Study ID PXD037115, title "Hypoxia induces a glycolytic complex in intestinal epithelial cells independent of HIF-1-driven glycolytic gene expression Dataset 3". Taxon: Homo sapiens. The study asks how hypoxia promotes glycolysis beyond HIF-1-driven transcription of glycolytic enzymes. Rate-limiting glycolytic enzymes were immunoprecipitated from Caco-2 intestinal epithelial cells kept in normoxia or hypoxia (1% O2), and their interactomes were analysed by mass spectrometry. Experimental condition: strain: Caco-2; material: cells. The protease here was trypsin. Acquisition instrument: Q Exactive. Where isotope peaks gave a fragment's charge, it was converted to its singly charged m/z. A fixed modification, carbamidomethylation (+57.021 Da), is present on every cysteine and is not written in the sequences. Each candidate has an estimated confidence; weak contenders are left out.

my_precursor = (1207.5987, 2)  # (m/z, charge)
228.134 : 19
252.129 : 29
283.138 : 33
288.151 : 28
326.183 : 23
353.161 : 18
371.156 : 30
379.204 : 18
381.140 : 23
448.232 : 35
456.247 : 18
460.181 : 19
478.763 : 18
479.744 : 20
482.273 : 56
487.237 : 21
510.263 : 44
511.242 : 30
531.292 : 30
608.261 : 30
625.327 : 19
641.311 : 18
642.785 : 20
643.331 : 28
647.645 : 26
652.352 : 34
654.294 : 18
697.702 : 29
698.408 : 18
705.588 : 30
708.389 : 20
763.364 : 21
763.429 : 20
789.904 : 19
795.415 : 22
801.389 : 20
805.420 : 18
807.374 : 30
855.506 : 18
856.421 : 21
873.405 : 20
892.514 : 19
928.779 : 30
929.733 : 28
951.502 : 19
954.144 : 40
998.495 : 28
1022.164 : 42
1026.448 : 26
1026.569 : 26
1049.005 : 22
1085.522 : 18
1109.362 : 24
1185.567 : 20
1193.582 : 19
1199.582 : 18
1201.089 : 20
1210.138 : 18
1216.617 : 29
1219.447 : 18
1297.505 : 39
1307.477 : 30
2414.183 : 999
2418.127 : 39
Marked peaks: 448.232 -> y3 | 708.389 -> y5 | 951.502 -> y7 | 283.138 -> b3 | 510.263 -> b5 | 801.389 -> b8 | 998.495 -> b10-NH3 | 482.273 -> a5 | 2414.183 -> precursor
Match: NPANIGFSTLTMESDKFICIR, probability 75%; or none of these, probability 25%